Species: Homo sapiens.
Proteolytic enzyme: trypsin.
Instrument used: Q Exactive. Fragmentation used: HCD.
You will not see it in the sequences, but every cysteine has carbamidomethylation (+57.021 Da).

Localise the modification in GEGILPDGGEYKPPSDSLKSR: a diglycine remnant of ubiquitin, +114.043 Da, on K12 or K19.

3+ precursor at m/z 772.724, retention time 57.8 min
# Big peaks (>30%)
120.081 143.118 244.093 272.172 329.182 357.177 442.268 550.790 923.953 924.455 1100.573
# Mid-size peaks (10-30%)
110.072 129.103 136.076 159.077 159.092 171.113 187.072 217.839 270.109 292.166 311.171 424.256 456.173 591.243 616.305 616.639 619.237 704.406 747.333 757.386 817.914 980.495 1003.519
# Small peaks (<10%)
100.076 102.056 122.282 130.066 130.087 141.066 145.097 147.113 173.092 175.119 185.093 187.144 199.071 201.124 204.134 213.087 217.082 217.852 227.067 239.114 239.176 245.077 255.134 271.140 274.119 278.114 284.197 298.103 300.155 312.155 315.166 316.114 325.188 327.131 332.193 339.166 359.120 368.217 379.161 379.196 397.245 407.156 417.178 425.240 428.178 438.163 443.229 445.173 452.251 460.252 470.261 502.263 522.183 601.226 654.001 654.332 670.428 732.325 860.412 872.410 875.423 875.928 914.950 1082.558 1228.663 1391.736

When tested against y9 2+ at 550.790, y5 at 704.406 and y9 at 1100.573, the placement at K19 holds and the placement at K12 does not. It is on K19, making the peptide GEGILPDGGEYKPPSDSLK[GG]SR.

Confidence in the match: secure
Peak identities: 102.056 [Imm-E] | 136.076 [Imm-Y] | 159.077 [a2] | 175.119 [y1] | 187.072 [b2] | 244.093 [b3] | 270.109 [PDG internal] | 284.197 [GIL internal] | 300.155 [EGI internal] | 327.131 [PDGG internal] | 329.182 [a4] | 339.166 [b4-H2O] | 357.177 [b4] | 359.120 [DGGE internal] | 407.156 [GGEY internal] | 442.268 [a5] | 452.251 [b5-H2O] | 456.173 [PDGGE internal] | 470.261 [b5] | 502.263 [y8 2+] | 550.790 [y9 2+] | 619.237 [PDGGEY internal] | 704.406 [y5] | 817.914 [y14 2+] | 875.423 [y15 2+] | 875.928 [y15 2+ M+1] | 914.950 [y16-H2O 2+] | 923.953 [y16 2+] | 924.455 [y16 2+ M+1] | 980.495 [y17 2+] | 1003.519 [y8] | 1082.558 [y9-H2O] | 1100.573 [y9] | 1228.663 [y10] | 1391.736 [y11]